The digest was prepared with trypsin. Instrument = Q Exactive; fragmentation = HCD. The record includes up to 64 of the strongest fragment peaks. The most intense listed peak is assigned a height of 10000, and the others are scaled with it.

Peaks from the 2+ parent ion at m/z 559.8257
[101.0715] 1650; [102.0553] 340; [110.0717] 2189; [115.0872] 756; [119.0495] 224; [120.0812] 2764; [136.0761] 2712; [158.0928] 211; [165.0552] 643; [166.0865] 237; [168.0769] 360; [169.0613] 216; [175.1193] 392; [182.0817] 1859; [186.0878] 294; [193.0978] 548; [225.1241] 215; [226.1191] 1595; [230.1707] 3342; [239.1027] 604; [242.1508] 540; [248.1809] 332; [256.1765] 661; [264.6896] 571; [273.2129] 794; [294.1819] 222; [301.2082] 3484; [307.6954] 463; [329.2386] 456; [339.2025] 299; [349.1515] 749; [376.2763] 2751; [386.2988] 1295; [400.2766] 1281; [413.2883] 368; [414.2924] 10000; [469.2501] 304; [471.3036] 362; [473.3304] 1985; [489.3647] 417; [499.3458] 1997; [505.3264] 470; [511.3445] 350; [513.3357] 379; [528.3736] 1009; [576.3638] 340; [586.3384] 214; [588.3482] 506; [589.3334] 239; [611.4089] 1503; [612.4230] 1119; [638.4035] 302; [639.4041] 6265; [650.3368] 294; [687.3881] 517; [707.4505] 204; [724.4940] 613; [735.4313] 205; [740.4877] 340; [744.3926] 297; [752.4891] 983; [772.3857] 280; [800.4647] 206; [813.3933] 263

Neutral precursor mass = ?
By the relation M = (m/z − 1.00728) × 2, M is 1117.637 Da.

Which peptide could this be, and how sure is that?
1. (+229.16)-AIPQLQGY (near certain)

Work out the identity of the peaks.
414.2924 → b2
639.4041 → b4
301.2082 → b1
230.1707 → whole tag
136.0761 → immonium Y
182.0817 → y1
101.0715 → immonium Q
226.1191 → internal-PQ
611.4089 → a4
386.2988 → a2
752.4891 → b5
273.2129 → a1
349.1515 → y3-H2O
724.4940 → a5
239.1027 → y2
242.1508 → internal-QL
511.3445 → b3
339.2025 → internal-IPQ
186.0878 → internal-QG
158.0928 → internal-QG-CO

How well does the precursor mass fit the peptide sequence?
Theory gives m/z 559.8240; the error is then +3.0 ppm.

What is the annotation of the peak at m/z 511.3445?
The ion at m/z 511.3445 is b3, corresponding to the first 3 residues (AIP), charge 1+.

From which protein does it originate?
Large ribosomal subunit protein eL6 (RPL6, Q02878), residues 263 to 270.

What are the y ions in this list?
y1 and y2.